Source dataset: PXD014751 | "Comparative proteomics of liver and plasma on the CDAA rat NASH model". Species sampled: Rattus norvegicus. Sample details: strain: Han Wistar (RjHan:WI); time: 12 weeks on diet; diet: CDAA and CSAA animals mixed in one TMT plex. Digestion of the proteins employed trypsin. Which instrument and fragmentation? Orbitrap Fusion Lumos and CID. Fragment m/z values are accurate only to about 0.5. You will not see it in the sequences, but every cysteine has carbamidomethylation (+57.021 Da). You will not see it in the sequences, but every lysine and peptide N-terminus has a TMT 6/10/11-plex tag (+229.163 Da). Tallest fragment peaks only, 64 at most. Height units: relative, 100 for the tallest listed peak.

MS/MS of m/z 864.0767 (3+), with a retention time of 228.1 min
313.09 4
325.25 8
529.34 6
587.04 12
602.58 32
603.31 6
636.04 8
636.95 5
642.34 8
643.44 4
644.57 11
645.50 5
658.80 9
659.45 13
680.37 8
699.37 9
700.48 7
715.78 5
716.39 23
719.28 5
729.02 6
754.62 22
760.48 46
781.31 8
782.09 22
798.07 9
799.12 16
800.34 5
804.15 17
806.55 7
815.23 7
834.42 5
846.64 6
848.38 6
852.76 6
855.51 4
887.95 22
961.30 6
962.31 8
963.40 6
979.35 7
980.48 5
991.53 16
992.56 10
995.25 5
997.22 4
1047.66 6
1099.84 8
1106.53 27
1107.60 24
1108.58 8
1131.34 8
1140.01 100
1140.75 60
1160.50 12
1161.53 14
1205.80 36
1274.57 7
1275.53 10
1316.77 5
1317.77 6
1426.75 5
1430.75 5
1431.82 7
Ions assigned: {"y2": 313.09, "y8": 962.31, "y10": 1160.50, "y11": 1274.57, "b3": 529.34, "b4": 642.34, "b5": 699.37, "b7": 991.53, "b8": 1106.53, "b9²⁺": 602.58, "b10": 1316.77, "b10²⁺": 658.80, "b11": 1430.75, "b11²⁺": 715.78, "b19²⁺": 1140.01, "y7-H2O": 781.31, "a6": 834.42, "y8 13C": 963.40, "b7 13C": 992.56, "b8 13C": 1107.60}
Putative IDs:
1) AVEIGYEDPINPTYEATNAMY 90%
Molecular formula: C113[13C]4H173N24[15N]O39S
Calculated monoisotopic mass: 2589.2148 Da
Error: -2.5 ppm
Matched intensity: 37%
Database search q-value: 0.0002
Source protein: Proline dehydrogenase (Prodh, F1MAR6)
Position in protein: 480-500
Taxon: Rattus norvegicus
Neutral mass: 2589.208 Da
Peptide ends: one end was not made by the enzyme
Order taken from the database: A1-E3, Y6-E7, P12-T13, Y14-A19, M20-Y21